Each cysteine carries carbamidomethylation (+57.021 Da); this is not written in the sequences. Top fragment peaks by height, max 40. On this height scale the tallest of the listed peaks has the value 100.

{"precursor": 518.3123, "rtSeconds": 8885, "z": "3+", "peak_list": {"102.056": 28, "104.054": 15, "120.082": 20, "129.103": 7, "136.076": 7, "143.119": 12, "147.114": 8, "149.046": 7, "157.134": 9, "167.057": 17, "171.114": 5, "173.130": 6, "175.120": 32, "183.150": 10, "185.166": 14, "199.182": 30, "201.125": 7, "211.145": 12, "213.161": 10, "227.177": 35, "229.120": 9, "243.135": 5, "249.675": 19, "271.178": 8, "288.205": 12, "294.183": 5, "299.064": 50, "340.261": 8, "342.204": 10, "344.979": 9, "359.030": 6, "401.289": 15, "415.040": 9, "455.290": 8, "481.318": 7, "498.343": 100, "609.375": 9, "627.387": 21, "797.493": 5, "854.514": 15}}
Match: ILIVEMGGLEPLIR (99%)
PTMs: none; Chemical formula: C71H125N17O19S; Precursor error: +5.9 ppm; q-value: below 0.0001; Measured neutral mass: 1551.915 Da; Order not shown by the fragments: V4-M6, G8-L9
Explained peaks: 175.120 -> y1, 288.205 -> y2, 401.289 -> y3, 498.343 -> y4, 249.675 -> y4^2+, 627.387 -> y5, 797.493 -> y7, 854.514 -> y8, 227.177 -> b2, 340.261 -> b3, 271.178 -> y2-17, 481.318 -> y4-17, 609.375 -> y5-18, 199.182 -> a2, 143.119 -> int GL-28, 171.114 -> int GL, 183.150 -> int PL-28, 185.166 -> int IV-28, 201.125 -> int VE-28, 211.145 -> int PL, 213.161 -> int IV, 229.120 -> int VE, 243.135 -> int LE, 342.204 -> int IVE, 455.290 -> int LIVE, 102.056 -> imm(E), 104.054 -> imm(M)

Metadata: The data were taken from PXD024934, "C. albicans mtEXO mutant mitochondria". The sample analysed here came from Candida albicans. Sample conditions: material: isolated mitochondria; extract: FASP trypsin digest. enzyme=trypsin. Precursors were fragmented using HCD; instrument: LTQ Orbitrap Elite.